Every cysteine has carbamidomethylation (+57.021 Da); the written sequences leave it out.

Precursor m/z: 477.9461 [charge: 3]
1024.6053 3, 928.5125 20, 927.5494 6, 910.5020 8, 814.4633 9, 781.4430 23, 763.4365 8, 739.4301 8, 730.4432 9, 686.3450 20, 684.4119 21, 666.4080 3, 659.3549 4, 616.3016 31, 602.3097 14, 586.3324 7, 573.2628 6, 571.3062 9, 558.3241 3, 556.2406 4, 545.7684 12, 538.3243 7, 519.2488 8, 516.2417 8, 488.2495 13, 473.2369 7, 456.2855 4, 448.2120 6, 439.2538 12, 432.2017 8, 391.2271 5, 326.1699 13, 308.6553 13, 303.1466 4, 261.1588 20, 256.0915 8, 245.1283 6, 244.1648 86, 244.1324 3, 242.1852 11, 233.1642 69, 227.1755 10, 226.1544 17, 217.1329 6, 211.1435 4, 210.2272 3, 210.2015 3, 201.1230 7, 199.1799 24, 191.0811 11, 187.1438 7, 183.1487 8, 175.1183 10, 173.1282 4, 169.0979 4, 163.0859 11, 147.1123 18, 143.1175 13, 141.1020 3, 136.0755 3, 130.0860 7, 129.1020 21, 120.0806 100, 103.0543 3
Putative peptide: FIFPIDLVKDPK
Conf.: 0.99
Mods: none
Formula: C71H110N14O17
Calculated mass: 1430.8173 Da
Error: -0.6 ppm
Explained intensity: 49%
Bond coverage: 6 of 11
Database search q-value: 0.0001
Species: Toxoplasma gondii
Precursor neutral mass: 1430.816 Da
Fragment assignments: imm F at 120.0806, y2 at 244.1648, a2 at 233.1642, y1-H2O at 129.1020, b2 at 261.1588, y1 at 147.1123, y2-H2O at 226.1544, internal PID at 326.1699, internal PIDL at 439.2538, y7 at 814.4633, y10^2 at 586.3324, internal FPID at 473.2369, internal PIDLV at 538.3243, y1-NH3 at 130.0860, y8 at 927.5494, y10^3 at 391.2271, y9 at 1024.6053

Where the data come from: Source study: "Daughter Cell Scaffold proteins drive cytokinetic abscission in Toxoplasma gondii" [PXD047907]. The sample was sourced from Toxoplasma gondii GT1. Sample conditions: material: tachyzoites. The protease here was trypsin. The mass spectrometer used for acquisition was Q Exactive.